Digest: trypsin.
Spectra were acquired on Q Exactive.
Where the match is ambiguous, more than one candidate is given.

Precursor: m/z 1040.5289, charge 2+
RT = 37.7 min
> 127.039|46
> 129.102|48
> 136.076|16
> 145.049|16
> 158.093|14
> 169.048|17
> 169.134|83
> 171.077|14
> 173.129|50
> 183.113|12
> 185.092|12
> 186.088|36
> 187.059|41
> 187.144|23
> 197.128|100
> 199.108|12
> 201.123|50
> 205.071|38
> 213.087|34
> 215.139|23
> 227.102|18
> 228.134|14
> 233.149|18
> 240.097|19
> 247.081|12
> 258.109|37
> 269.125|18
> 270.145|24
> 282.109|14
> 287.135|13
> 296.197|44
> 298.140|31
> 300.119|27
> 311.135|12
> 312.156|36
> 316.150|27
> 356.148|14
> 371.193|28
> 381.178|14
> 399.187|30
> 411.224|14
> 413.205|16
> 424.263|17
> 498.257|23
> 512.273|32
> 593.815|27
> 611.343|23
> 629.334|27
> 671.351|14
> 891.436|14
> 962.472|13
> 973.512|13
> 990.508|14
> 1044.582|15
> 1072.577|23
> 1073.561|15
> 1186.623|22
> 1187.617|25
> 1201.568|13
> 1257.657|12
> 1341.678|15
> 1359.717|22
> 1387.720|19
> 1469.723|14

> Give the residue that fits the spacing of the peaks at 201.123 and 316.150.
Subtraction gives 115.027, which matches the residue mass of aspartate (D) (115.027).

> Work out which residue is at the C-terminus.
T = threonine.

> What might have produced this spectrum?
ISDPVVQYRETVNATSSIT [0.99]

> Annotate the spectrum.
- Y immonium, 136.076
- a2, 173.129
- b2-H2O, 183.113
- b2, 201.123
- y2-H2O, 215.139
- y2, 233.149
- int. NAT-H2O, 269.125
- int. SDP-H2O, 282.109
- int. NAT, 287.135
- int. PVV, 296.197
- b3-H2O, 298.140
- int. SDP, 300.119
- int. DPV, 312.156
- b3, 316.150
- int. SDPV, 399.187
- int. DPVV, 411.224
- b4, 413.205
- b5, 512.273
- b6, 611.343
- b10, 1187.617
- y12, 1341.678
- b12, 1387.720
- y13, 1469.723

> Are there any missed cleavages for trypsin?
It contains 1, located after R9.

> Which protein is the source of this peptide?
Elongation factor 2 (AA0117_g10212, A0A177DKK1, Alternaria alternata), residues 556 to 574.

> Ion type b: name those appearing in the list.
b2, b3, b4, b5, b6, b10 and b12.

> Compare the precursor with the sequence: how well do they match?
The computed m/z is 1040.5315; the error is therefore -2.5 ppm.